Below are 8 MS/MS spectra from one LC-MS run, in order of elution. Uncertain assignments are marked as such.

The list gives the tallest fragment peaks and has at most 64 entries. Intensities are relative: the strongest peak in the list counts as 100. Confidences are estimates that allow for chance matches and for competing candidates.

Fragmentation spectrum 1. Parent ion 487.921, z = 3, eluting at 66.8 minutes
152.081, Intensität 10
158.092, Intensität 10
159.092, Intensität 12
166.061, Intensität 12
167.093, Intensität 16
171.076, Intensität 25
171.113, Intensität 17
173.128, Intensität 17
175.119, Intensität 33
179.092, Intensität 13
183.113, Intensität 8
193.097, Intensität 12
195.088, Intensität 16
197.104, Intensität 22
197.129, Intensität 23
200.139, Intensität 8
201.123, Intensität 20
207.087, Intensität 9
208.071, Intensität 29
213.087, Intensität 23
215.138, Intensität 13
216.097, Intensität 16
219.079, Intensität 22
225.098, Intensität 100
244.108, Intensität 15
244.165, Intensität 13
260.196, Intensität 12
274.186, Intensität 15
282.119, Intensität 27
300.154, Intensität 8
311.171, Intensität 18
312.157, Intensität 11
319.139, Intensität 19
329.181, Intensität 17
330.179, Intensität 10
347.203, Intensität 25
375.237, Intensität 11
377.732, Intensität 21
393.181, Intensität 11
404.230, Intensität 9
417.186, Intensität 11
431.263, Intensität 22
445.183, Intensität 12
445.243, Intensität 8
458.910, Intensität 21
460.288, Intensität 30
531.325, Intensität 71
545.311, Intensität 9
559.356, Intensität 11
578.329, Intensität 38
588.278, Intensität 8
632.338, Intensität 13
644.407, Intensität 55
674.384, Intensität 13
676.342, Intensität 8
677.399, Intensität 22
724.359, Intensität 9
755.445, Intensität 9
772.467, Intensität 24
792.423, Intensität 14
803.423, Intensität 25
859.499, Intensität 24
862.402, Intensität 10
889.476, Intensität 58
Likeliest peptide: SHGYKPDVFGNIK, probability 0.99
Modified residues: none
Calculated monoisotopic mass: 1460.7412 Da
Residues whose order the peaks leave open: G10-N11, I12-K13
Marked peaks:
152.081, Intensität 10 unassigned
158.092, Intensität 10 unassigned
159.092, Intensität 12 unassigned
166.061, Intensität 12 unassigned
167.093, Intensität 16 unassigned
171.076, Intensität 25 unassigned
171.113, Intensität 17 unassigned
173.128, Intensität 17 unassigned
175.119, Intensität 33 unassigned
179.092, Intensität 13 unassigned
183.113, Intensität 8 unassigned
193.097, Intensität 12 unassigned
195.088, Intensität 16 unassigned
197.104, Intensität 22 a2
197.129, Intensität 23 unassigned
200.139, Intensität 8 unassigned
201.123, Intensität 20 unassigned
207.087, Intensität 9 b2-H2O
208.071, Intensität 29 unassigned
213.087, Intensität 23 unassigned
215.138, Intensität 13 unassigned
216.097, Intensität 16 unassigned
219.079, Intensität 22 unassigned
225.098, Intensität 100 b2
244.108, Intensität 15 unassigned
244.165, Intensität 13 unassigned
260.196, Intensität 12 y2
274.186, Intensität 15 unassigned
282.119, Intensität 27 b3
300.154, Intensität 8 unassigned
311.171, Intensität 18 unassigned
312.157, Intensität 11 PDV internal
319.139, Intensität 19 FGN internal
329.181, Intensität 17 unassigned
330.179, Intensität 10 unassigned
347.203, Intensität 25 unassigned
375.237, Intensität 11 unassigned
377.732, Intensität 21 unassigned
393.181, Intensität 11 b7^2
404.230, Intensität 9 unassigned
417.186, Intensität 11 a4
431.263, Intensität 22 y4
445.183, Intensität 12 b4
445.243, Intensität 8 y8^2
458.910, Intensität 21 y12^3
460.288, Intensität 30 unassigned
531.325, Intensität 71 unassigned
545.311, Intensität 9 unassigned
559.356, Intensität 11 unassigned
578.329, Intensität 38 y5
588.278, Intensität 8 unassigned
632.338, Intensität 13 unassigned
644.407, Intensität 55 unassigned
674.384, Intensität 13 unassigned
676.342, Intensität 8 unassigned
677.399, Intensität 22 y6
724.359, Intensität 9 unassigned
755.445, Intensität 9 unassigned
772.467, Intensität 24 unassigned
792.423, Intensität 14 y7
803.423, Intensität 25 unassigned
859.499, Intensität 24 unassigned
862.402, Intensität 10 unassigned
889.476, Intensität 58 y8
Probable co-eluting peptide: AVEDAILSR, charge 2, m/z 487.27; its peaks: 171.113 = b2; 175.119 = y1; 300.154 = b3; 375.237 = y3; 559.356 = y5; 674.384 = y6; 803.423 = y7

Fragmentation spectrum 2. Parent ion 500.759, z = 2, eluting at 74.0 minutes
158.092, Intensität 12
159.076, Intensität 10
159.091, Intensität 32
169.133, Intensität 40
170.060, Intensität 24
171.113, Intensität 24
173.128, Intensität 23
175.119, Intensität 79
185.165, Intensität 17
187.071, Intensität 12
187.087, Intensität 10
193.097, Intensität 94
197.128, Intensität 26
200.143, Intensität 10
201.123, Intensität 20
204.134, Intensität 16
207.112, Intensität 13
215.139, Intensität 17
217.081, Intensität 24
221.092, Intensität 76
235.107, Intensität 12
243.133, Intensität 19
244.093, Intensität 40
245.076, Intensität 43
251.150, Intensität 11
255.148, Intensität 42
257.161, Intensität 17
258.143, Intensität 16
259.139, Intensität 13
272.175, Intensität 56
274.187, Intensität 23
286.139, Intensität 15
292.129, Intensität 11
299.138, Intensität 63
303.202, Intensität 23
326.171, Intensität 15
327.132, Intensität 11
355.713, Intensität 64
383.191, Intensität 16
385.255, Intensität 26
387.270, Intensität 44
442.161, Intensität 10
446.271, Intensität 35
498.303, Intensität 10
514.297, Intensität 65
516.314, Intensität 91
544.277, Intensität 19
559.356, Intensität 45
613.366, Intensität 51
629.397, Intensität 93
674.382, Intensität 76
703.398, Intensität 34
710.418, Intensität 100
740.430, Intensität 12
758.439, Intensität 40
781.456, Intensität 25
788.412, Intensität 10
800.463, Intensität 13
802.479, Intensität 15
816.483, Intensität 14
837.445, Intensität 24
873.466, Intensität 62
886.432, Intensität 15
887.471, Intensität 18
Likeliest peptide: YYDIGITR, probability 0.99
Modified residues: none
Calculated monoisotopic mass: 999.5025 Da
Residues whose order the peaks leave open: G5-T7
Marked peaks:
158.092, Intensität 12 y1-NH3
159.076, Intensität 10 unassigned
159.091, Intensität 32 unassigned
169.133, Intensität 40 unassigned
170.060, Intensität 24 unassigned
171.113, Intensität 24 unassigned
173.128, Intensität 23 unassigned
175.119, Intensität 79 y1
185.165, Intensität 17 unassigned
187.071, Intensität 12 unassigned
187.087, Intensität 10 unassigned
193.097, Intensität 94 unassigned
197.128, Intensität 26 unassigned
200.143, Intensität 10 unassigned
201.123, Intensität 20 unassigned
204.134, Intensität 16 unassigned
207.112, Intensität 13 unassigned
215.139, Intensität 17 unassigned
217.081, Intensität 24 unassigned
221.092, Intensität 76 unassigned
235.107, Intensität 12 unassigned
243.133, Intensität 19 unassigned
244.093, Intensität 40 unassigned
245.076, Intensität 43 unassigned
251.150, Intensität 11 unassigned
255.148, Intensität 42 unassigned
257.161, Intensität 17 unassigned
258.143, Intensität 16 unassigned
259.139, Intensität 13 y2-NH3
272.175, Intensität 56 unassigned
274.187, Intensität 23 unassigned
286.139, Intensität 15 unassigned
292.129, Intensität 11 unassigned
299.138, Intensität 63 a2
303.202, Intensität 23 unassigned
326.171, Intensität 15 unassigned
327.132, Intensität 11 b2
355.713, Intensität 64 unassigned
383.191, Intensität 16 unassigned
385.255, Intensität 26 unassigned
387.270, Intensität 44 unassigned
442.161, Intensität 10 b3
446.271, Intensität 35 y4
498.303, Intensität 10 unassigned
514.297, Intensität 65 unassigned
516.314, Intensität 91 unassigned
544.277, Intensität 19 unassigned
559.356, Intensität 45 y5
613.366, Intensität 51 unassigned
629.397, Intensität 93 unassigned
674.382, Intensität 76 y6
703.398, Intensität 34 unassigned
710.418, Intensität 100 unassigned
740.430, Intensität 12 unassigned
758.439, Intensität 40 unassigned
781.456, Intensität 25 unassigned
788.412, Intensität 10 unassigned
800.463, Intensität 13 unassigned
802.479, Intensität 15 unassigned
816.483, Intensität 14 unassigned
837.445, Intensität 24 y7
873.466, Intensität 62 unassigned
886.432, Intensität 15 unassigned
887.471, Intensität 18 unassigned
Probable co-eluting peptide: GADELELVR, charge 2, m/z 501.27; its peaks: 244.093 = b3; 274.187 = y2; 387.270 = y3; 516.314 = y4; 629.397 = y5; 758.439 = y6; 873.466 = y7

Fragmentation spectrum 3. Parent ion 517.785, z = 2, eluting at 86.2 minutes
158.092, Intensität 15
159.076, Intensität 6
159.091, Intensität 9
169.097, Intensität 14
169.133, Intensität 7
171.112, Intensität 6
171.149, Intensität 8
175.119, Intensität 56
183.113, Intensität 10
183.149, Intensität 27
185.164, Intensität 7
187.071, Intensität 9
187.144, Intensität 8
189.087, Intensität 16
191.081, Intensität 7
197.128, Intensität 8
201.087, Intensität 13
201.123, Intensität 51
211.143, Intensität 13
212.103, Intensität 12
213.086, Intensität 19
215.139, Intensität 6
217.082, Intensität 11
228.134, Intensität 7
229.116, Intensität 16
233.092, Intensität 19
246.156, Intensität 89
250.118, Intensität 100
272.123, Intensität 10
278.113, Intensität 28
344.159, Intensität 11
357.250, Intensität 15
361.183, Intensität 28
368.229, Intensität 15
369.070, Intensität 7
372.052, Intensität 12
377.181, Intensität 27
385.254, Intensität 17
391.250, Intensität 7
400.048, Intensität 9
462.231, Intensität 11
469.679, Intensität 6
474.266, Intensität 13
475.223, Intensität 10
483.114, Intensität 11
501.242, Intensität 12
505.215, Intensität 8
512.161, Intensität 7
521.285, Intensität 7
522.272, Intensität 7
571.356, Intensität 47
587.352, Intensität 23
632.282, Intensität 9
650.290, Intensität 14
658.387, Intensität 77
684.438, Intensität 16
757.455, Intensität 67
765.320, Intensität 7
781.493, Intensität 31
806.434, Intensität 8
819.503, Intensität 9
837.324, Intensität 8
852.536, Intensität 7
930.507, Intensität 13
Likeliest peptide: NYVALLDAR, probability 0.99
Modified residues: none
Calculated monoisotopic mass: 1033.5556 Da
Residues whose order the peaks leave open: N1-Y2
Marked peaks:
158.092, Intensität 15 y1-NH3
159.076, Intensität 6 DA-CO internal
159.091, Intensität 9 unassigned
169.097, Intensität 14 unassigned
169.133, Intensität 7 unassigned
171.112, Intensität 6 VA internal
171.149, Intensität 8 unassigned
175.119, Intensität 56 y1
183.113, Intensität 10 unassigned
183.149, Intensität 27 unassigned
185.164, Intensität 7 unassigned
187.071, Intensität 9 DA internal
187.144, Intensität 8 unassigned
189.087, Intensität 16 unassigned
191.081, Intensität 7 unassigned
197.128, Intensität 8 unassigned
201.087, Intensität 13 unassigned
201.123, Intensität 51 LD-CO internal
211.143, Intensität 13 unassigned
212.103, Intensität 12 unassigned
213.086, Intensität 19 unassigned
215.139, Intensität 6 unassigned
217.082, Intensität 11 unassigned
228.134, Intensität 7 unassigned
229.116, Intensität 16 LD internal
233.092, Intensität 19 unassigned
246.156, Intensität 89 y2
250.118, Intensität 100 a2
272.123, Intensität 10 unassigned
278.113, Intensität 28 b2
344.159, Intensität 11 y3-NH3
357.250, Intensität 15 unassigned
361.183, Intensität 28 y3
368.229, Intensität 15 unassigned
369.070, Intensität 7 unassigned
372.052, Intensität 12 unassigned
377.181, Intensität 27 b3
385.254, Intensität 17 unassigned
391.250, Intensität 7 unassigned
400.048, Intensität 9 unassigned
462.231, Intensität 11 unassigned
469.679, Intensität 6 unassigned
474.266, Intensität 13 y4
475.223, Intensität 10 unassigned
483.114, Intensität 11 unassigned
501.242, Intensität 12 unassigned
505.215, Intensität 8 unassigned
512.161, Intensität 7 unassigned
521.285, Intensität 7 unassigned
522.272, Intensität 7 unassigned
571.356, Intensität 47 unassigned
587.352, Intensität 23 y5
632.282, Intensität 9 unassigned
650.290, Intensität 14 unassigned
658.387, Intensität 77 y6
684.438, Intensität 16 unassigned
757.455, Intensität 67 y7
765.320, Intensität 7 unassigned
781.493, Intensität 31 unassigned
806.434, Intensität 8 unassigned
819.503, Intensität 9 unassigned
837.324, Intensität 8 unassigned
852.536, Intensität 7 unassigned
930.507, Intensität 13 unassigned

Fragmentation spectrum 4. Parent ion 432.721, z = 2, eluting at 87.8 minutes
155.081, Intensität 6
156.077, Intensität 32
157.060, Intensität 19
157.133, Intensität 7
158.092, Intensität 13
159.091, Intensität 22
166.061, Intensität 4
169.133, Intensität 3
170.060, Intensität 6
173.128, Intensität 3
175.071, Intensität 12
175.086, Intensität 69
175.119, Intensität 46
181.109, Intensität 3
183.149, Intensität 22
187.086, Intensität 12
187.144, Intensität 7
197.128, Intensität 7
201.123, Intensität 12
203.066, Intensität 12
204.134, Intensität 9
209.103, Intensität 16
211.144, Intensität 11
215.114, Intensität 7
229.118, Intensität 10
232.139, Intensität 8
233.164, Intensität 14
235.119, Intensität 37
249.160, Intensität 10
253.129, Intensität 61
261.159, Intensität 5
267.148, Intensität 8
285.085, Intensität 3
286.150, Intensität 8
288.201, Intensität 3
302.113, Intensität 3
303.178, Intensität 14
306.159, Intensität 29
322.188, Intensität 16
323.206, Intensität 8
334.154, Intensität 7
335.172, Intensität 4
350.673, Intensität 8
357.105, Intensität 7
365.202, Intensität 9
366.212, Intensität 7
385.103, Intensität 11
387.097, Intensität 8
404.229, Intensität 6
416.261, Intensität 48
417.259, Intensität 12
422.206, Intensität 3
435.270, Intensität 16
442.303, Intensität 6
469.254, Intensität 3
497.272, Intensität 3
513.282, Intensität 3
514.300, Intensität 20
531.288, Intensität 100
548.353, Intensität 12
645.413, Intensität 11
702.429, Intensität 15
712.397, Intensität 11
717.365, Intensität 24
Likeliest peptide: FWDLAGR, probability 0.99
Modified residues: none
Calculated monoisotopic mass: 863.4290 Da
Residues whose order the peaks leave open: none
Marked peaks:
155.081, Intensität 6 unassigned
156.077, Intensität 32 unassigned
157.060, Intensität 19 unassigned
157.133, Intensität 7 unassigned
158.092, Intensität 13 y1-NH3
159.091, Intensität 22 imm. W
166.061, Intensität 4 unassigned
169.133, Intensität 3 unassigned
170.060, Intensität 6 unassigned
173.128, Intensität 3 unassigned
175.071, Intensität 12 unassigned
175.086, Intensität 69 unassigned
175.119, Intensität 46 y1
181.109, Intensität 3 unassigned
183.149, Intensität 22 unassigned
187.086, Intensität 12 unassigned
187.144, Intensität 7 unassigned
197.128, Intensität 7 unassigned
201.123, Intensität 12 unassigned
203.066, Intensität 12 unassigned
204.134, Intensität 9 unassigned
209.103, Intensität 16 unassigned
211.144, Intensität 11 unassigned
215.114, Intensität 7 y2-NH3
229.118, Intensität 10 unassigned
232.139, Intensität 8 y2
233.164, Intensität 14 unassigned
235.119, Intensität 37 unassigned
249.160, Intensität 10 unassigned
253.129, Intensität 61 unassigned
261.159, Intensität 5 unassigned
267.148, Intensität 8 unassigned
285.085, Intensität 3 unassigned
286.150, Intensität 8 y3-NH3
288.201, Intensität 3 unassigned
302.113, Intensität 3 unassigned
303.178, Intensität 14 y3
306.159, Intensität 29 a2
322.188, Intensität 16 unassigned
323.206, Intensität 8 unassigned
334.154, Intensität 7 b2
335.172, Intensität 4 unassigned
350.673, Intensität 8 y6-NH3^2
357.105, Intensität 7 unassigned
365.202, Intensität 9 unassigned
366.212, Intensität 7 unassigned
385.103, Intensität 11 unassigned
387.097, Intensität 8 unassigned
404.229, Intensität 6 unassigned
416.261, Intensität 48 y4
417.259, Intensität 12 unassigned
422.206, Intensität 3 unassigned
435.270, Intensität 16 unassigned
442.303, Intensität 6 unassigned
469.254, Intensität 3 unassigned
497.272, Intensität 3 unassigned
513.282, Intensität 3 y5-H2O
514.300, Intensität 20 unassigned
531.288, Intensität 100 y5
548.353, Intensität 12 unassigned
645.413, Intensität 11 unassigned
702.429, Intensität 15 unassigned
712.397, Intensität 11 unassigned
717.365, Intensität 24 y6

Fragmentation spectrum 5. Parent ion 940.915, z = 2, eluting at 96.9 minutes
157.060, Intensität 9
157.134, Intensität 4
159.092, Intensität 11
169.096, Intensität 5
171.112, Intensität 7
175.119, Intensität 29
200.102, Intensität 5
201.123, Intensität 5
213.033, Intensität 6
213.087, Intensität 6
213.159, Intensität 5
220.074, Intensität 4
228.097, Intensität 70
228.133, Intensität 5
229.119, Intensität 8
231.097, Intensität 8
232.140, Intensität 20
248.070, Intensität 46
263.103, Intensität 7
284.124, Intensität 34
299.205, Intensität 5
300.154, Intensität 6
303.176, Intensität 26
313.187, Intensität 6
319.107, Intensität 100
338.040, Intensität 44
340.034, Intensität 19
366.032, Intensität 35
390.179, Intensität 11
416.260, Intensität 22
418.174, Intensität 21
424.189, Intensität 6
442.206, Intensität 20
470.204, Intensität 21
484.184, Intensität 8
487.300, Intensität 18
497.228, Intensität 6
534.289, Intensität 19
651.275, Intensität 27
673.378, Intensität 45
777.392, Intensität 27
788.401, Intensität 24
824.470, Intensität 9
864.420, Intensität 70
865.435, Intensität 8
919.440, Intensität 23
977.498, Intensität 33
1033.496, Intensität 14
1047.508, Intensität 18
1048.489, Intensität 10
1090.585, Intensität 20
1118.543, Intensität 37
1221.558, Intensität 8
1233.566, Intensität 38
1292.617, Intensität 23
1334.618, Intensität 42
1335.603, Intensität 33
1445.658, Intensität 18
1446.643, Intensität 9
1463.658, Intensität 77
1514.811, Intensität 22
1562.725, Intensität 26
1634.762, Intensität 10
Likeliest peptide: SC(cam)AVETDAQMDWALAGR, probability 0.99
Modified residues: carbamidomethylation on C2
Calculated monoisotopic mass: 1879.8193 Da
Residues whose order the peaks leave open: S1-C2
Marked peaks:
157.060, Intensität 9 unassigned
157.134, Intensität 4 unassigned
159.092, Intensität 11 imm. W
169.096, Intensität 5 unassigned
171.112, Intensität 7 AV internal
175.119, Intensität 29 y1
200.102, Intensität 5 AQ internal
201.123, Intensität 5 VE-CO internal
213.033, Intensität 6 unassigned
213.087, Intensität 6 ET-H2O internal
213.159, Intensität 5 unassigned
220.074, Intensität 4 a2
228.097, Intensität 70 unassigned
228.133, Intensität 5 unassigned
229.119, Intensität 8 VE internal
231.097, Intensität 8 ET internal
232.140, Intensität 20 y2
248.070, Intensität 46 b2
263.103, Intensität 7 unassigned
284.124, Intensität 34 unassigned
299.205, Intensität 5 unassigned
300.154, Intensität 6 AVE internal
303.176, Intensität 26 y3
313.187, Intensität 6 ALAG internal
319.107, Intensität 100 b3
338.040, Intensität 44 unassigned
340.034, Intensität 19 unassigned
366.032, Intensität 35 unassigned
390.179, Intensität 11 a4
416.260, Intensität 22 y4
418.174, Intensität 21 b4
424.189, Intensität 6 unassigned
442.206, Intensität 20 unassigned
470.204, Intensität 21 unassigned
484.184, Intensität 8 unassigned
487.300, Intensität 18 y5
497.228, Intensität 6 unassigned
534.289, Intensität 19 unassigned
651.275, Intensität 27 unassigned
673.378, Intensität 45 y6
777.392, Intensität 27 unassigned
788.401, Intensität 24 y7
824.470, Intensität 9 unassigned
864.420, Intensität 70 unassigned
865.435, Intensität 8 unassigned
919.440, Intensität 23 y8
977.498, Intensität 33 unassigned
1033.496, Intensität 14 unassigned
1047.508, Intensität 18 y9
1048.489, Intensität 10 unassigned
1090.585, Intensität 20 unassigned
1118.543, Intensität 37 y10
1221.558, Intensität 8 unassigned
1233.566, Intensität 38 y11
1292.617, Intensität 23 unassigned
1334.618, Intensität 42 y12
1335.603, Intensität 33 unassigned
1445.658, Intensität 18 y13-H2O
1446.643, Intensität 9 y13-NH3
1463.658, Intensität 77 y13
1514.811, Intensität 22 unassigned
1562.725, Intensität 26 y14
1634.762, Intensität 10 unassigned

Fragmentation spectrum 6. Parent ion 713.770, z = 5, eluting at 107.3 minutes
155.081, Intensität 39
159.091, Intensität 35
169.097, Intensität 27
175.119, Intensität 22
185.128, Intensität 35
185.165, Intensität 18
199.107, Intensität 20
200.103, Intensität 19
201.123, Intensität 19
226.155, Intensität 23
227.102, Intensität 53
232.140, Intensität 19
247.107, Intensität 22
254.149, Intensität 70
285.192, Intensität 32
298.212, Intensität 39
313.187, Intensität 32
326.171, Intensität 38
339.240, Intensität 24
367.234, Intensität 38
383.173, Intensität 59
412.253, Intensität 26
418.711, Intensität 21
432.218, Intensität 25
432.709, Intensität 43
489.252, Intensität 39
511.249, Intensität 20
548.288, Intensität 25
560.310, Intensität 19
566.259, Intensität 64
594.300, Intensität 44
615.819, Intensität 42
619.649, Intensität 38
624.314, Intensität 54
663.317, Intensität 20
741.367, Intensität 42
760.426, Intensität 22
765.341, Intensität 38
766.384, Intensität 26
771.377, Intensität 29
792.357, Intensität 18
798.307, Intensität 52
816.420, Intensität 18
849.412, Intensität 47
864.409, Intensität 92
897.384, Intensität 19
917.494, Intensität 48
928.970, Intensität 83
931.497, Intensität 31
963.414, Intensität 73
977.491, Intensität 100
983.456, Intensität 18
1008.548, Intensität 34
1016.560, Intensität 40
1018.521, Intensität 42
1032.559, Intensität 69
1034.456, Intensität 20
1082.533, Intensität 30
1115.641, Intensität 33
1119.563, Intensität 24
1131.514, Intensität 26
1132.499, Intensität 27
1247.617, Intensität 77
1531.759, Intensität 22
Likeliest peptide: HGHVNYGVIPGVIYTTPEVANVGATEESLKAEGR, probability 0.90
Modified residues: none
Calculated monoisotopic mass: 3563.8009 Da
Residues whose order the peaks leave open: H1-G7, P10-V12, Y14-T16, P17-V19, A20-V22, G23-A24, S28-L29, A31-E32
Marked peaks:
155.081, Intensität 39 PG internal
159.091, Intensität 35 unassigned
169.097, Intensität 27 unassigned
175.119, Intensität 22 y1
185.128, Intensität 35 unassigned
185.165, Intensität 18 unassigned
199.107, Intensität 20 TP internal
200.103, Intensität 19 unassigned
201.123, Intensität 19 SL internal
226.155, Intensität 23 unassigned
227.102, Intensität 53 PE internal
232.140, Intensität 19 y2
247.107, Intensität 22 unassigned
254.149, Intensität 70 y7^3
285.192, Intensität 32 unassigned
298.212, Intensität 39 unassigned
313.187, Intensität 32 unassigned
326.171, Intensität 38 PEV internal
339.240, Intensität 24 unassigned
367.234, Intensität 38 GVIP internal
383.173, Intensität 59 b7^2
412.253, Intensität 26 unassigned
418.711, Intensität 21 unassigned
432.218, Intensität 25 y4
432.709, Intensität 43 b8^2
489.252, Intensität 39 b9^2
511.249, Intensität 20 PEVAN internal
548.288, Intensität 25 unassigned
560.310, Intensität 19 y5
566.259, Intensität 64 unassigned
594.300, Intensität 44 unassigned
615.819, Intensität 42 b12^2
619.649, Intensität 38 y18^3
624.314, Intensität 54 y12^2
663.317, Intensität 20 unassigned
741.367, Intensität 42 y21^3
760.426, Intensität 22 y7
765.341, Intensität 38 b7
766.384, Intensität 26 y15^2
771.377, Intensität 29 unassigned
792.357, Intensität 18 unassigned
798.307, Intensität 52 unassigned
816.420, Intensität 18 unassigned
849.412, Intensität 47 unassigned
864.409, Intensität 92 b8
897.384, Intensität 19 unassigned
917.494, Intensität 48 unassigned
928.970, Intensität 83 y18^2
931.497, Intensität 31 unassigned
963.414, Intensität 73 unassigned
977.491, Intensität 100 b9
983.456, Intensität 18 unassigned
1008.548, Intensität 34 unassigned
1016.560, Intensität 40 unassigned
1018.521, Intensität 42 y9
1032.559, Intensität 69 unassigned
1034.456, Intensität 20 unassigned
1082.533, Intensität 30 unassigned
1115.641, Intensität 33 unassigned
1119.563, Intensität 24 y10
1131.514, Intensität 26 unassigned
1132.499, Intensität 27 unassigned
1247.617, Intensität 77 y12
1531.759, Intensität 22 y15

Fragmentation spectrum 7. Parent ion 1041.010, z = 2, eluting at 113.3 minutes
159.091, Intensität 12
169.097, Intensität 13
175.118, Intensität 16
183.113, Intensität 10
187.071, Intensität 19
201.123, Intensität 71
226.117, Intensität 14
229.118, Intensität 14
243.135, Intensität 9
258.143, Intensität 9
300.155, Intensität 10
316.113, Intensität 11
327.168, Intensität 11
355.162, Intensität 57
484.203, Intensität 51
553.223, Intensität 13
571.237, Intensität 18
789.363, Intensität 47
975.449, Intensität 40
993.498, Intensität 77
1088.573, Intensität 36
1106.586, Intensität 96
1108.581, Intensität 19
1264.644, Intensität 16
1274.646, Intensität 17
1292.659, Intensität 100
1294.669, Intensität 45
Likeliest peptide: EVLGLTGDHAIWPAGEESLS, probability 0.60
Marked peaks:
159.091, Intensität 12 imm. W
169.097, Intensität 13 PA internal
175.118, Intensität 16 unassigned
183.113, Intensität 10 unassigned
187.071, Intensität 19 GE internal
201.123, Intensität 71 a2
226.117, Intensität 14 PAG internal
229.118, Intensität 14 b2
243.135, Intensität 9 unassigned
258.143, Intensität 9 unassigned
300.155, Intensität 10 unassigned
316.113, Intensität 11 GEE internal
327.168, Intensität 11 unassigned
355.162, Intensität 57 PAGE internal
484.203, Intensität 51 PAGEE internal
553.223, Intensität 13 unassigned
571.237, Intensität 18 PAGEES internal
789.363, Intensität 47 y8
975.449, Intensität 40 y9
993.498, Intensität 77 b10
1088.573, Intensität 36 b11-H2O
1106.586, Intensität 96 b11
1108.581, Intensität 19 unassigned
1264.644, Intensität 16 unassigned
1274.646, Intensität 17 b12-H2O
1292.659, Intensität 100 b12
1294.669, Intensität 45 unassigned

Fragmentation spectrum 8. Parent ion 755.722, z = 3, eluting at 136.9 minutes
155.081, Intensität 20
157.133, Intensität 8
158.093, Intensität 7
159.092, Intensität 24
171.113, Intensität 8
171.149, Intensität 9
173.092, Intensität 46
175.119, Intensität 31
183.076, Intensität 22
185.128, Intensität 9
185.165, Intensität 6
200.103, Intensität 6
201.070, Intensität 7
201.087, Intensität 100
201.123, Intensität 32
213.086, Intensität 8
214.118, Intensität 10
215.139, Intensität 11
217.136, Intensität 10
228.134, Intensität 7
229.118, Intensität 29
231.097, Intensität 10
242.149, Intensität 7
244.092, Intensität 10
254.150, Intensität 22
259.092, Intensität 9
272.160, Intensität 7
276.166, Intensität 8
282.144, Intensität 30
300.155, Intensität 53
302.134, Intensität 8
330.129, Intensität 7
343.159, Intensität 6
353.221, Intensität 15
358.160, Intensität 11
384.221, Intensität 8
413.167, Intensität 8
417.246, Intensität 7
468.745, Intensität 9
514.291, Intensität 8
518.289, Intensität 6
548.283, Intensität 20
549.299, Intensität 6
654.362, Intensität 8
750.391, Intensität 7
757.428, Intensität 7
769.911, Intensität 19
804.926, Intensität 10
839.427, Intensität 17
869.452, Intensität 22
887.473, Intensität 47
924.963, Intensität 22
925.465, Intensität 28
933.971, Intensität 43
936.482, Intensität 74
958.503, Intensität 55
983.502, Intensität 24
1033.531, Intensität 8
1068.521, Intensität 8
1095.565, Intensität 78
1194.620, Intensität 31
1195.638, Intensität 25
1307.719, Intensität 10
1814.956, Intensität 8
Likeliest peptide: EAVVEEATEIVHAMPELLER, probability 0.99
Modified residues: none
Calculated monoisotopic mass: 2264.1358 Da
Residues whose order the peaks leave open: E1-A2, A7-E9, M14-L17, L18-E19
Marked peaks:
155.081, Intensität 20 unassigned
157.133, Intensität 8 unassigned
158.093, Intensität 7 y1-NH3
159.092, Intensität 24 unassigned
171.113, Intensität 8 AV internal
171.149, Intensität 9 unassigned
173.092, Intensität 46 a2
175.119, Intensität 31 y1
183.076, Intensität 22 b2-H2O
185.128, Intensität 9 unassigned
185.165, Intensität 6 unassigned
200.103, Intensität 6 unassigned
201.070, Intensität 7 unassigned
201.087, Intensität 100 b2
201.123, Intensität 32 VE-CO internal
213.086, Intensität 8 TE-H2O internal
214.118, Intensität 10 unassigned
215.139, Intensität 11 unassigned
217.136, Intensität 10 unassigned
228.134, Intensität 7 unassigned
229.118, Intensität 29 VE internal
231.097, Intensität 10 TE internal
242.149, Intensität 7 unassigned
244.092, Intensität 10 unassigned
254.150, Intensität 22 unassigned
259.092, Intensität 9 EE internal
272.160, Intensität 7 a3
276.166, Intensität 8 unassigned
282.144, Intensität 30 b3-H2O
300.155, Intensität 53 b3
302.134, Intensität 8 EAT internal
330.129, Intensität 7 EEA internal
343.159, Intensität 6 unassigned
353.221, Intensität 15 unassigned
358.160, Intensität 11 VEE internal
384.221, Intensität 8 unassigned
413.167, Intensität 8 unassigned
417.246, Intensität 7 y3
468.745, Intensität 9 unassigned
514.291, Intensität 8 unassigned
518.289, Intensität 6 unassigned
548.283, Intensität 20 y9^2
549.299, Intensität 6 unassigned
654.362, Intensität 8 y11^2
750.391, Intensität 7 unassigned
757.428, Intensität 7 unassigned
769.911, Intensität 19 unassigned
804.926, Intensität 10 y14^2
839.427, Intensität 17 unassigned
869.452, Intensität 22 y15^2
887.473, Intensität 47 y7
924.963, Intensität 22 b17^2
925.465, Intensität 28 y16-NH3^2
933.971, Intensität 43 y16^2
936.482, Intensität 74 unassigned
958.503, Intensität 55 y8
983.502, Intensität 24 y17^2
1033.531, Intensität 8 unassigned
1068.521, Intensität 8 unassigned
1095.565, Intensität 78 y9
1194.620, Intensität 31 y10
1195.638, Intensität 25 unassigned
1307.719, Intensität 10 y11
1814.956, Intensität 8 unassigned

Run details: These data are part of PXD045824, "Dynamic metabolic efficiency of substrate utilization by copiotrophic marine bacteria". Species listed for the study: Alteromonas macleodii and Ruegeria pomeroyi DSS-3. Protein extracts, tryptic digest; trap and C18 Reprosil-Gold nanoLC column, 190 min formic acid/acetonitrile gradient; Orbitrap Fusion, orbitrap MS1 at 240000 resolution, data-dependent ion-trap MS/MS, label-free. Digested with trypsin. These spectra were measured on Orbitrap Fusion.